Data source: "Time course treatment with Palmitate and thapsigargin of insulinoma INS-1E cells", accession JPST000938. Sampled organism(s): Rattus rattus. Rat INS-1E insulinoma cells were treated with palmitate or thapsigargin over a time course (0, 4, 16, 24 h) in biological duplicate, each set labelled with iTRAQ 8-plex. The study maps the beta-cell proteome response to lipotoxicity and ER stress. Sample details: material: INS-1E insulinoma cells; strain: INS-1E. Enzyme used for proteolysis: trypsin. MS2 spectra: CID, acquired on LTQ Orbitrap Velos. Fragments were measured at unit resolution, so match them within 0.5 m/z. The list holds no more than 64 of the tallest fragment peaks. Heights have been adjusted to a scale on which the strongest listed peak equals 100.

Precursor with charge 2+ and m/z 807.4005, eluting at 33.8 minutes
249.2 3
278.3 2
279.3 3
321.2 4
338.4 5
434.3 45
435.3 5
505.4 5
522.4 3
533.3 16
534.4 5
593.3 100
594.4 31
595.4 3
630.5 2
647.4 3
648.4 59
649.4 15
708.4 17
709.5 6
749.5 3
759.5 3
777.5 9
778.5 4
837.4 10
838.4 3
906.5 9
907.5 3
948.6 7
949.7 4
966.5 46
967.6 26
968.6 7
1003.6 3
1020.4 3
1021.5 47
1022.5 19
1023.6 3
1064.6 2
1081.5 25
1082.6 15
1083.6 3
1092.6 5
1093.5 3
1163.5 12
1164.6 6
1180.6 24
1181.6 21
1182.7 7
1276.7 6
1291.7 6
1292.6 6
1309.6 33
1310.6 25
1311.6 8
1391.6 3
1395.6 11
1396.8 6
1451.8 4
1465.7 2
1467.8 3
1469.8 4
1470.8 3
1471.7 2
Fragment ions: {"y4": 522.4, "y5 +A": 593.3, "y6 +D": 708.4, "y7 +E": 837.4, "y8 +E": 966.5, "y9 +D": 1081.5, "y10 +V": 1180.6, "b1 +(itraq8)-E": 434.3, "b2 +V": 533.3, "b3 +D": 648.4, "b4 +E": 777.5, "b5 +E": 906.5, "b6 +D": 1021.5, "b7 +A": 1092.6, "b8 +A": 1163.5, "b9 +L": 1276.7, "y2-NH3": 321.2, "y8-H2O": 948.6, "b3-H2O": 630.5, "b4-H2O": 759.5, "b6-H2O": 1003.6, "a4": 749.5, "b1 iso1": 435.3, "b2 iso1": 534.4, "y5 iso1": 594.4, "b3 iso1": 649.4, "y6 iso1": 709.5, "b4 iso1": 778.5, "y7 iso1": 838.4, "b5 iso1": 907.5, "y8-H2O iso1": 949.7, "y8 iso1": 967.6, "b6 iso1": 1022.5, "y9 iso1": 1082.6, "b7 iso1": 1093.5, "b8 iso1": 1164.6, "y10 iso1": 1181.6}
Possible peptides:
- (itraq8)-EVDEEDAALYR 99%
Modifications: an iTRAQ 8-plex tag on the N-terminus; Theoretical neutral mass: 1612.7887 Da; Precursor error: -1.4 ppm; Bond coverage: 9 of 10; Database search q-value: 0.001; Order not shown by the fragments: Y10-R11